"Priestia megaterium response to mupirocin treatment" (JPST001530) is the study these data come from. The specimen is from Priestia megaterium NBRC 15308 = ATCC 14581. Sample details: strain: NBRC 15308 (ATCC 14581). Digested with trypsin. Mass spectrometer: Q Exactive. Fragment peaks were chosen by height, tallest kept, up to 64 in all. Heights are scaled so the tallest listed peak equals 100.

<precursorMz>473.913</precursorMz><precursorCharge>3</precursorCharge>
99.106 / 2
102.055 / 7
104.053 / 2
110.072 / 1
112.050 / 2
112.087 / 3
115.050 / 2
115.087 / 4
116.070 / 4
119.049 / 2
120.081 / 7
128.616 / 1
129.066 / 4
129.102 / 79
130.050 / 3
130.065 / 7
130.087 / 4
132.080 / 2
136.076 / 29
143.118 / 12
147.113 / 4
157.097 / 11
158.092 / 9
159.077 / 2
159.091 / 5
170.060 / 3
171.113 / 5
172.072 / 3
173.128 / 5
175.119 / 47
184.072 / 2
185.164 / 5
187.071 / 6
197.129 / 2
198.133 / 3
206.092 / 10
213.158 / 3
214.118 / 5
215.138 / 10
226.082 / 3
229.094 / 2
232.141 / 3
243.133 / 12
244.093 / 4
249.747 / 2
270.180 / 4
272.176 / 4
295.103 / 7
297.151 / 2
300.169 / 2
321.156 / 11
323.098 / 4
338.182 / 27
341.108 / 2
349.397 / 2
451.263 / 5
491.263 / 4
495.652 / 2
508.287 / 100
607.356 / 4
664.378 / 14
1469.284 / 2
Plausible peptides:
* GVLENGGEGVGLYR (favoured)
* GVIENGGEGVGLYR (outside chance)
Mass alone cannot separate the I and L versions.
Precursor neutral mass: 1418.717 Da
Fragment ions for the first candidate: 102.055 is immonium E, 112.087 is immonium R-NH3, 115.050 is internal GG, 129.102 is a(2), 136.076 is immonium Y, 143.118 is internal GL-CO, 157.097 is b(2), 158.092 is y(1)-NH3, 159.077 is internal GE-CO, 171.113 is internal GL, 172.072 is internal NG, 175.119 is y(1), 185.164 is internal VL-CO, 187.071 is internal GE, 213.158 is internal VL, 214.118 is internal GVG, 215.138 is internal LE-CO, 226.082 is internal EN-H2O, 229.094 is internal NGG, 243.133 is internal LE, 244.093 is internal EN, 270.180 is b(3), 321.156 is y(2)-NH3, 338.182 is y(2), 451.263 is y(3), 491.263 is y(4)-NH3, 508.287 is y(4), 607.356 is y(5), 664.378 is y(6)